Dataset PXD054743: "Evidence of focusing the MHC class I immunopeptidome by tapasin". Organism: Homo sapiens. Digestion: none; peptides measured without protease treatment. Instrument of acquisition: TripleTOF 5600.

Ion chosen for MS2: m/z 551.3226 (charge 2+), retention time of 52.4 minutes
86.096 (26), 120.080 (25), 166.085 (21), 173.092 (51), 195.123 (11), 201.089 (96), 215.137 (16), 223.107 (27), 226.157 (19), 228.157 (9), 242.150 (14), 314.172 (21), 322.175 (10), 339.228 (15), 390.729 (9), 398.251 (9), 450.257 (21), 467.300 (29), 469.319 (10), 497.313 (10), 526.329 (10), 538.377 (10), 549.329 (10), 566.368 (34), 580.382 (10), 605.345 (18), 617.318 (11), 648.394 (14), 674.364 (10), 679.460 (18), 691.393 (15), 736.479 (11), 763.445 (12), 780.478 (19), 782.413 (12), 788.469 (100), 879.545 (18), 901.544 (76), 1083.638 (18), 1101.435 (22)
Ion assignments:
- y1, 166.085
- y2, 223.107
- y3, 322.175
- y7, 788.469
- y8, 901.544
- b2, 201.089
- b3, 314.172
- b7++, 390.729
- b8, 879.545
- b7-NH3, 763.445
- a2, 173.092
- internal LQ, 242.150
- internal PKLQV, 566.368
- imm(L/I), 86.096
- imm(F), 120.080
Putative peptide: AELPKLQVGF
Probability correct: 99%
PTMs: none
Molecular formula: C52H84N12O14
Calculated monoisotopic mass: 1100.6230 Da
Error: +6.9 ppm
Share of listed intensity explained: 60%
Source protein: Rod cGMP-specific 3',5'-cyclic phosphodiesterase subunit beta (PDE6B, P35913)
Taxon: Homo sapiens
Measured neutral mass: 1100.631 Da